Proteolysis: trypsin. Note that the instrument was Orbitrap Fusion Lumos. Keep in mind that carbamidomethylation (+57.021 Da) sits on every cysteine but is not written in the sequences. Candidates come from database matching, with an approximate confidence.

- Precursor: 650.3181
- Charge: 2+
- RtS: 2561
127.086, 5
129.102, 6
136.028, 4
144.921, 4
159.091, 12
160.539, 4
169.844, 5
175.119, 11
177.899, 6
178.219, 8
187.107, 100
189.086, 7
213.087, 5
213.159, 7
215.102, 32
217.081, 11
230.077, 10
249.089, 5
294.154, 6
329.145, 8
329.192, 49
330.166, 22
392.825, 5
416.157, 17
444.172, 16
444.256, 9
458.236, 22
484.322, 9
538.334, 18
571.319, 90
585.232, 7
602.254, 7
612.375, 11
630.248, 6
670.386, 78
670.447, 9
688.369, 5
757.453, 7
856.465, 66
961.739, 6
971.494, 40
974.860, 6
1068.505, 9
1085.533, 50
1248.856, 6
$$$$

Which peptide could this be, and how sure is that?
DVNDWVIEGPR
ID confidence: very high
Other possibilities: nothing close

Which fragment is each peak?
y1 at 175.119; y3 at 329.192; y4 at 458.236; y5 at 571.319; y6 at 670.386; y7 at 856.465; y8 at 971.494; y9 at 1085.533; b2 at 215.102; b3 at 329.145; b4 at 444.172; b5 at 630.248; y9-NH3 at 1068.505; a2 at 187.107; a5 at 602.254; internal VI at 213.159; internal ND at 230.077; internal NDW at 416.157; immonium W at 159.091

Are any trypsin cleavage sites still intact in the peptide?
No, none.

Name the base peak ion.
The ion at m/z 187.107 is a2, corresponding to the first 2 residues (DV), charge 1+, minus CO.

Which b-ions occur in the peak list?
b2, b3, b4 and b5.

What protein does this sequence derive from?
NADH dehydrogenase subunit G (nuoG, A5FKK1), residues 280 to 290.